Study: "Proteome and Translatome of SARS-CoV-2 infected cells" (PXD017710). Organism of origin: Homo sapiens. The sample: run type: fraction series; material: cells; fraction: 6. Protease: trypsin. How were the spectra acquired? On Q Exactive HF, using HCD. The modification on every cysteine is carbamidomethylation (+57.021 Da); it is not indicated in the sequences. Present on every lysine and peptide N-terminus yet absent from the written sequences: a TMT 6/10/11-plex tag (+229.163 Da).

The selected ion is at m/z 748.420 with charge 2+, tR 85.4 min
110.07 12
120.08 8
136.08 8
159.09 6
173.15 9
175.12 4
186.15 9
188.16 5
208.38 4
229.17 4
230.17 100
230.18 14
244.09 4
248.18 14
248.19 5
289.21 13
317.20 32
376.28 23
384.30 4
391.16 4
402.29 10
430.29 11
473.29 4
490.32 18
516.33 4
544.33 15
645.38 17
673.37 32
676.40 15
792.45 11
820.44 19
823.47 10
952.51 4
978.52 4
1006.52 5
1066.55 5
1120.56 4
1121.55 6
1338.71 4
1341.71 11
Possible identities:
1. SINEFWNK, 99%
Mods: only the fixed ones; Chemical formula: C64[13C]8H108N14[15N]2O18; Theoretical neutral mass: 1494.8237 Da; Protein match: Kinetochore protein Spc25 (SPC25, Q9HBM1); Neutral mass: 1494.825 Da; Residues the ladder does not order: none
Peak annotations:
immonium F	120.08
immonium W	159.09
cleaved tag	230.17
internal NE	244.09
a1+	289.21
b1+	317.20
y1+	376.28
internal NEF	391.16
a2+	402.29
b2+	430.29
y2-NH3+	473.29
y2+	490.32
a3+	516.33
b3+	544.33
a4+	645.38
b4+	673.37
y3+	676.40
a5+	792.45
b5+	820.44
y4+	823.47
y5+	952.51
a6+	978.52
b6+	1006.52
y6+	1066.55
b7+	1120.56